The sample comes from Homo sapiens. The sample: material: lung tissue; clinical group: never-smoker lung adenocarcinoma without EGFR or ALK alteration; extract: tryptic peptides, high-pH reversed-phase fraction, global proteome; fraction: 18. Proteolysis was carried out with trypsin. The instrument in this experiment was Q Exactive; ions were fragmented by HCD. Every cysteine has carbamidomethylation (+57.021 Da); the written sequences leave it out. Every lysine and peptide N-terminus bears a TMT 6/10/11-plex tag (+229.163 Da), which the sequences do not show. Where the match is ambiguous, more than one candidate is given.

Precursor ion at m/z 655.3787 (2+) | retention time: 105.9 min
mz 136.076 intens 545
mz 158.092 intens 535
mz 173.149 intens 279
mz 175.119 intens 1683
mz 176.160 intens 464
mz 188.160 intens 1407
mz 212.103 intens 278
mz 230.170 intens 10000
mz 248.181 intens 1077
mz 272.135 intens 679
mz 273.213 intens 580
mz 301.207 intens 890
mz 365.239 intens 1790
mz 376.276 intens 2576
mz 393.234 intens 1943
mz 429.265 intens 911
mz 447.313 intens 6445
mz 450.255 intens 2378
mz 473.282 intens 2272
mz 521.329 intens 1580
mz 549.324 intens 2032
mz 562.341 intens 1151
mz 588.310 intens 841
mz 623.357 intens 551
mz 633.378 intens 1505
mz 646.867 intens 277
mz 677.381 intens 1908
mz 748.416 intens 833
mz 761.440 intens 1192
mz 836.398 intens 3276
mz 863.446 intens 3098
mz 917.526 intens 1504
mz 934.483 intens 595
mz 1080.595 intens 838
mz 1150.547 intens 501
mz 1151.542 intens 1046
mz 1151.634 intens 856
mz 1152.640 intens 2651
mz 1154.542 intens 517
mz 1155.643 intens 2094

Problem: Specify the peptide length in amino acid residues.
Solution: Length: 8 residues.

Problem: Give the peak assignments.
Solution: 136.076 = immonium Y; 230.170 = cleaved tag; 365.239 = a1; 376.276 = y1; 393.234 = b1; 447.313 = y2; 450.255 = b2; 521.329 = a3; 549.324 = b3; 562.341 = y3; 633.378 = y4; 646.867 = parent-NH3^2+; 677.381 = b4; 748.416 = b5; 761.440 = y5; 863.446 = b6; 917.526 = y7; 934.483 = b7

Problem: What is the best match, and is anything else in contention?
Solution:
* YGVQADAK	confident, 99%

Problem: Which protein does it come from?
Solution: Fermitin family homolog 1 (FERMT1, Q9BQL6), residues 80 to 87.